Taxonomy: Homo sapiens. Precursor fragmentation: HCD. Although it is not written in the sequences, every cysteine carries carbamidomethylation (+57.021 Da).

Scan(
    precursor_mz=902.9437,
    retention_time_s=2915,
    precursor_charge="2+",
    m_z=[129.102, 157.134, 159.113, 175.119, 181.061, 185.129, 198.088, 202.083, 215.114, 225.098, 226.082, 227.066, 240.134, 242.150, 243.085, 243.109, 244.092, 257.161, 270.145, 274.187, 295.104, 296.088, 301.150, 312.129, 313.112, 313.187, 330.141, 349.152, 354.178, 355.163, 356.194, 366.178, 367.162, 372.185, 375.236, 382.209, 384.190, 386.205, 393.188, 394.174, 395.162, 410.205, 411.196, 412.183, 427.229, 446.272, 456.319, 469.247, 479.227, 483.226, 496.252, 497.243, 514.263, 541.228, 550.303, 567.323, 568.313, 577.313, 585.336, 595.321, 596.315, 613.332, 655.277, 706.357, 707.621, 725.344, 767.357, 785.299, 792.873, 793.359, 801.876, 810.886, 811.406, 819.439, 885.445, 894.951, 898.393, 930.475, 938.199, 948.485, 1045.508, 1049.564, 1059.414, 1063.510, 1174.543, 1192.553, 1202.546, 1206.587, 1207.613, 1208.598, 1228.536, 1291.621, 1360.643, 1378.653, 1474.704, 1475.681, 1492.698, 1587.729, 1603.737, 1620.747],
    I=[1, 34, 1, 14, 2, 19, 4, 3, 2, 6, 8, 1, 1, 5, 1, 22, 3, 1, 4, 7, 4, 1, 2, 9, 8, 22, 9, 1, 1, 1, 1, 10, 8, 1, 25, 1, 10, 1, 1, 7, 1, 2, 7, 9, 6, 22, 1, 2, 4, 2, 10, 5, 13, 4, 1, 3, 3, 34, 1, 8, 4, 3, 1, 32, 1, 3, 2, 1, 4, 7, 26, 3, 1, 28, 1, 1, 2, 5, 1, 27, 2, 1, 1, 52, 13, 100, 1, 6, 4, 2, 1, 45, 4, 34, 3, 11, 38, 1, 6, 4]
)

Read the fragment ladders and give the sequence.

In neutral form, the 2+ precursor at m/z 902.9437 has a mass of 1803.873 Da.

y series, C-terminal residue first, counted from water plus a proton (19.018):
y1 175.119: +156.101 = R
y2 274.187: +99.068 = V
y3 375.236: +101.049 = T
y4 446.272: +71.036 = A
y5 577.313: +131.041 = M
y6 706.357: +129.044 = E
y7 819.439: +113.082 = L/I
y8 948.485: +129.046 = E
y9 1063.510: +115.025 = D
y10 1192.553: +129.043 = E
y11 1291.621: +99.068 = V
y12 1378.653: +87.032 = S
y13 1492.698: +114.045 = N
y14 1620.747: +128.049 = Q
Remainder from the last y ion to MH+: 184.13 = possibly A + L/I (order not shown)

In the b series, reading runs from the N-terminus and begins at a proton (1.007):
b2 185.129: +184.122 = possibly A + L/I (order not shown)
b3 313.187: +128.058 = Q
b4 427.229: +114.042 = N
b5 514.263: +87.034 = S
b6 613.332: +99.069 = V

So far the sequence reads {184.122}QNSVEDELEMATVR, with masses in place of the unread parts. L = Leu or Ile.

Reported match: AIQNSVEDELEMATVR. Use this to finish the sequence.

The gap of 184.122 is AI, calculated 184.121.
Whole peptide: calculated 1803.867 Da, measured 1803.873.

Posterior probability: 99%
Identified fragments:
175.119 → y1
274.187 → y2
375.236 → y3
446.272 → y4
577.313 → y5
706.357 → y6
819.439 → y7
948.485 → y8
1063.510 → y9
1192.553 → y10
1291.621 → y11
1378.653 → y12
1492.698 → y13
1620.747 → y14
810.886 → y14++
185.129 → b2
313.187 → b3
427.229 → b4
514.263 → b5
613.332 → b6
257.161 → y2-NH3
930.475 → y8-H2O
1045.508 → y9-H2O
1174.543 → y10-H2O
1360.643 → y12-H2O
1475.681 → y13-NH3
1603.737 → y14-NH3
801.876 → y14-H2O++
410.205 → b4-NH3
496.252 → b5-H2O
595.321 → b6-H2O
725.344 → b7-NH3
157.134 → a2
585.336 → a6
202.083 → int NS
215.114 → int QN-CO
242.150 → int IQ
243.109 → int QN
301.150 → int NSV
312.129 → int QNS-H2O
330.141 → int QNS
356.194 → int IQN